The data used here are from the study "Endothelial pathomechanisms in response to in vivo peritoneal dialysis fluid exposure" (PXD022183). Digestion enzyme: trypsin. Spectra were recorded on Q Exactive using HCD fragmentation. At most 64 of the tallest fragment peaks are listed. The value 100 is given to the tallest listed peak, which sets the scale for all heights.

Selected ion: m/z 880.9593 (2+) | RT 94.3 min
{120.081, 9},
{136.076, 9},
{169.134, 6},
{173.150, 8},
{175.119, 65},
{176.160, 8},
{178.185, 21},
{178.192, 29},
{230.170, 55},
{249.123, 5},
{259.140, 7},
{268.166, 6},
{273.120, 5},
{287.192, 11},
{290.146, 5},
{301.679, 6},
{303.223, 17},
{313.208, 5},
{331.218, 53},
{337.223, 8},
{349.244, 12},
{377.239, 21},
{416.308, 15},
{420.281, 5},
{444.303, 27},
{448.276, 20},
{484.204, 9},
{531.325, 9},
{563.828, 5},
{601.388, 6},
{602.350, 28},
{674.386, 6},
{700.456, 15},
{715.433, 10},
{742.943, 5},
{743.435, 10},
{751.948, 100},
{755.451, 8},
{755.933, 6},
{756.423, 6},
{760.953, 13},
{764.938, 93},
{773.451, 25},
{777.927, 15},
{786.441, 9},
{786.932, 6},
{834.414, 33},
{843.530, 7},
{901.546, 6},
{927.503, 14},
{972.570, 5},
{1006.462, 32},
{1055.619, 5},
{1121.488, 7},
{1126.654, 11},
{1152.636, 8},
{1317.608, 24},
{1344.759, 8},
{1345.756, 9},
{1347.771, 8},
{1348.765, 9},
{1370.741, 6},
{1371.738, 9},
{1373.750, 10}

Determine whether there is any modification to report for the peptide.
Yes. Mods: a TMT 6/10/11-plex tag on the N-terminus.

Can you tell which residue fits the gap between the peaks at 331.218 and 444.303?
A difference of 113.085 is observed; it matches leucine or isoleucine (L/I), residue mass 113.084.

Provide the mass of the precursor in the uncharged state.
First m/z − 1.00728, then × 2: 1759.904 Da.

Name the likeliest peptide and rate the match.
(+229.16)-TIPVDGDYFTFTR
Probability: 99%

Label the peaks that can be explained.
120.08 -> Imm-F, 136.08 -> Imm-Y, 175.12 -> y1, 230.17 -> cleaved tag, 259.14 -> y2-NH3, 303.22 -> a1, 331.22 -> b1, 416.31 -> a2, 444.30 -> b2, 484.20 -> internal PVDGD, 755.45 -> b5, 834.41 -> y6, 927.50 -> b7, 1006.46 -> y8, 1121.49 -> y9, 1317.61 -> y11

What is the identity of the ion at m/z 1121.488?
Ion: y9. m/z: 1121.488. Corresponds to the last 9 residues (DGDYFTFTR), charge 1+.